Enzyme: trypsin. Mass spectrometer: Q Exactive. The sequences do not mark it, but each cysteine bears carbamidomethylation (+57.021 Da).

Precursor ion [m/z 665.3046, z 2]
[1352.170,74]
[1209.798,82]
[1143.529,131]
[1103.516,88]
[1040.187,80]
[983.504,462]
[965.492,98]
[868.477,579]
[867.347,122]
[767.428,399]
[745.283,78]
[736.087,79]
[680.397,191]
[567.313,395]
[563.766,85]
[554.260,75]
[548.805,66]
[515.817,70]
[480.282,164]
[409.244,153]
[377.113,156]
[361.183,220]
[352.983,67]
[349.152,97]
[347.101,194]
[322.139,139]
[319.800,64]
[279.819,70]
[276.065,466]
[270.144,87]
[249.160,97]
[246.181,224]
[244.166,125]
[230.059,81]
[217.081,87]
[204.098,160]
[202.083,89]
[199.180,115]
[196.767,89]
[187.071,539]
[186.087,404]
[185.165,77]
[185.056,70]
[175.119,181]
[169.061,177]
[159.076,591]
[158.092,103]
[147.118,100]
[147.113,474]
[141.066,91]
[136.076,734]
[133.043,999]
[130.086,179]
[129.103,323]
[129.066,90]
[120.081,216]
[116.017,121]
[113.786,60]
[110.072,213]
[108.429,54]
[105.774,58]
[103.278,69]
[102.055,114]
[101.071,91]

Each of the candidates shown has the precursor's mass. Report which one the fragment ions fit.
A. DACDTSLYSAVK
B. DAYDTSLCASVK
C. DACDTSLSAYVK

Choice C (DACDTSLSAYVK). b and y ions matched: 10 for A, 4 for B and 12 for C.

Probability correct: 99%
Peak annotations:
mz,ion
129.10,y1-18
130.09,y1-17
133.04,immonium C(cam)
136.08,immonium Y
147.11,y1
159.08,a2
169.06,b2-18
187.07,b2
217.08,int DT
246.18,y2
276.07,int CD
322.14,int SAY
347.10,b3
377.11,int CDT
409.24,y3
480.28,y4
567.31,y5
680.40,y6
745.28,b7-18
767.43,y7
868.48,y8
965.49,y9-18
983.50,y9
1143.53,y10